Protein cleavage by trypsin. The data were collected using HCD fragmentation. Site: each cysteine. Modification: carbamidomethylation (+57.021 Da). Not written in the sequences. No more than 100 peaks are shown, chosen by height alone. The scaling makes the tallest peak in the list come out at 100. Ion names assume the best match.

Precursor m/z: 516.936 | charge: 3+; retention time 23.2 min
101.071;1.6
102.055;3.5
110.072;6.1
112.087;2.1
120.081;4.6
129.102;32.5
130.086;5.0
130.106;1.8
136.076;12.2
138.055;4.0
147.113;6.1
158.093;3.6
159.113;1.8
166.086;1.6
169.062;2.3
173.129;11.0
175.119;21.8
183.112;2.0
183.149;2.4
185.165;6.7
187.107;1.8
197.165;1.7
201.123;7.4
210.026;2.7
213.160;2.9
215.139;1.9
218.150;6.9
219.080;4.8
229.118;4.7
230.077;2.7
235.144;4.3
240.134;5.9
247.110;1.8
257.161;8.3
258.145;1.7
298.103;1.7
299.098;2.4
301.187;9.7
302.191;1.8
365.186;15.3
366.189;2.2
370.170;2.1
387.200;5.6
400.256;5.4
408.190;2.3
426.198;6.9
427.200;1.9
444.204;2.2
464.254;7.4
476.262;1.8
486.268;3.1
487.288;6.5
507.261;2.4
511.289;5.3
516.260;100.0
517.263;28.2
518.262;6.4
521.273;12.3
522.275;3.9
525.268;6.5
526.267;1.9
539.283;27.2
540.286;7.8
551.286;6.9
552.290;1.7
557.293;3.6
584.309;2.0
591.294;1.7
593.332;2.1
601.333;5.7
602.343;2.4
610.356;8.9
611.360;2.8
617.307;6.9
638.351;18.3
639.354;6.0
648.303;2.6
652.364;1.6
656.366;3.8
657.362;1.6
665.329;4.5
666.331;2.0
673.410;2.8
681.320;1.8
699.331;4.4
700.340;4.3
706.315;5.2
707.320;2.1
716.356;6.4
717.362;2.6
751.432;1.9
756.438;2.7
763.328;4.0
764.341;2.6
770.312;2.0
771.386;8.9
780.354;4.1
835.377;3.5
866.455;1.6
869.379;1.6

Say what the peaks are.
102.055	a1
129.102	y1-H2O
130.086	y1-NH3
130.106	y1-H2O M+1
147.113	y1
169.062	b2-H2O
201.123	y2-NH3
218.150	y2
298.103	b3-H2O
301.187	y3-CH4SO
302.191	y3-CH4SO M+1
365.186	y3
366.189	y3 M+1
400.256	y4-CH4SO
426.198	b4-H2O
427.200	b4-H2O M+1
444.204	b4
464.254	y4
487.288	y5-CH4SO
539.283	b5-H2O
540.286	b5-H2O M+1
551.286	y5
552.290	y5 M+1
557.293	b5
601.333	y6-CH4SO
638.351	b6-H2O
639.354	b6-H2O M+1
648.303	y6-NH3
656.366	b6
665.329	y6
666.331	y6 M+1
716.356	y7-CH4SO
717.362	y7-CH4SO M+1
751.432	b7-H2O
763.328	y7-NH3
780.354	y7
866.455	b8-H2O

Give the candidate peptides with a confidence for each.
EGEKIVLDNSVM[+15.9949]AK
Probability: 0.99
Competing matches: none

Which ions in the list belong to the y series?
y1, y2, y3, y4, y5, y6 and y7.

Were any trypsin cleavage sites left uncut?
Uncut after K4; total 1.

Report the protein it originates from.
Dynein axonemal heavy chain 8 (DNAH8, Q96JB1), residues 1635 to 1648.

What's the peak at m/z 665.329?
That's y6 at m/z 665.329, in other words the last 6 residues (NSVMAK), charge 1+.